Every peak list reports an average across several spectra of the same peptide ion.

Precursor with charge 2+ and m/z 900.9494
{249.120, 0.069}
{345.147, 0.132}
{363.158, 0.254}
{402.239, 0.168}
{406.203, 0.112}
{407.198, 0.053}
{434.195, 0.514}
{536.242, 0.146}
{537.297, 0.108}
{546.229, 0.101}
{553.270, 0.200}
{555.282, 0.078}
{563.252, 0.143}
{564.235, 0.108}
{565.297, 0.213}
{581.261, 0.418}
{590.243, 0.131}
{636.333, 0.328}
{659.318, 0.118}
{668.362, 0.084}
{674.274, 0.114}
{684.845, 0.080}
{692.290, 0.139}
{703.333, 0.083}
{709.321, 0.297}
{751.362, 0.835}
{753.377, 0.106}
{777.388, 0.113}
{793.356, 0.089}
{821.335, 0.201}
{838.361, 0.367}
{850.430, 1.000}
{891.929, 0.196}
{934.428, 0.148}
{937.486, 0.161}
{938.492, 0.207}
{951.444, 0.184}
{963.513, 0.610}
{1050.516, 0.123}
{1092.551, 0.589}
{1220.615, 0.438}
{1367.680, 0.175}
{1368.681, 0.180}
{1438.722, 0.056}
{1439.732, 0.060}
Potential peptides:
#1 FTNAFQEIVDAYGVAR - 0.99
Formula: C82H121N21O25 | Calculated mass: 1799.8842 Da | Order not shown by the fragments: F1-T2, G13-R16
Marked peaks: 249.120 b2 | 345.147 b3-H2O | 363.158 b3 | 402.239 y4 | 406.203 a4 | 434.195 b4 | 553.270 a5 | 563.252 b5-H2O | 564.235 b5-NH3 | 565.297 y5 | 581.261 b5 | 636.333 y6 | 692.290 b6-NH3 | 709.321 b6 | 751.362 y7 | 821.335 b7-NH3 | 838.361 b7 | 850.430 y8 | 891.929 precursor-H2O++ | 934.428 b8-NH3 | 951.444 b8 | 963.513 y9 | 1050.516 b9 | 1092.551 y10 | 1220.615 y11 | 1367.680 y12 | 1368.681 y12 iso1 | 1438.722 y13 | 1439.732 y13 iso1

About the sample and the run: Sample from Zea mays. MS2 fragmentation method: CID.